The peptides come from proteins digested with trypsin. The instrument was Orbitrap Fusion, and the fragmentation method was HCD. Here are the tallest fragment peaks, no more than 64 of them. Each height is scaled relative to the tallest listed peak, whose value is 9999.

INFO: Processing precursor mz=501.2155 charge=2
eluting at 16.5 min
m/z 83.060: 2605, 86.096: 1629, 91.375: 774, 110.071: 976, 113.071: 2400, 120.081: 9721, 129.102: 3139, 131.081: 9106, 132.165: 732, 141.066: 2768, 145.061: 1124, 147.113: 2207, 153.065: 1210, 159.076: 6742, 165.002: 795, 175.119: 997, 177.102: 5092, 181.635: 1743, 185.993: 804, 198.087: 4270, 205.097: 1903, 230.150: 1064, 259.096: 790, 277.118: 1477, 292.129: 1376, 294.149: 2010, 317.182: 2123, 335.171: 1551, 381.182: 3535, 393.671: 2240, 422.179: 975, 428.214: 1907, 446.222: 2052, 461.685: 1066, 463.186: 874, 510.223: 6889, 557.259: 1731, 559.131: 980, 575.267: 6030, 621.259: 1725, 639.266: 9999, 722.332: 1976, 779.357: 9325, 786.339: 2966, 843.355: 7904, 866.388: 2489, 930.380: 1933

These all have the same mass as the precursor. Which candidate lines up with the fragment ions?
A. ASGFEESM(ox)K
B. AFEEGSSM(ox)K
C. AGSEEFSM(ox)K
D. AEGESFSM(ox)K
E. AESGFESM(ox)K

Chosen: A (ASGFEESM(ox)K). The number of matched b and y ions is 12 for A, 5 for B, 7 for C, 5 for D and 6 for E.

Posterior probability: 99%
Fragment assignments: y_1 = 147.11 | y_2 = 294.15 | y_3 = 381.18 | y_4 = 510.22 | y_5 = 639.27 | y_6 = 786.34 | y_6²⁺ = 393.67 | y_7 = 843.36 | y_7²⁺ = 422.18 | y_8 = 930.38 | b_2 = 159.08 | b_6 = 621.26 | y_1-H2O = 129.10 | y_2-CH4SO = 230.15 | y_2-NH3 = 277.12 | y_3-CH4SO = 317.18 | y_4-CH4SO = 446.22 | y_5-CH4SO = 575.27 | y_6-CH4SO = 722.33 | y_7-CH4SO = 779.36 | y_8-CH4SO = 866.39 | b_2-H2O = 141.07 | b_3-H2O = 198.09 | a_2 = 131.08 | int(SG) = 145.06 | int(GF-CO) = 177.10 | int(GF) = 205.10 | int(SGF) = 292.13 | int(GFEE) = 463.19 | F immonium = 120.08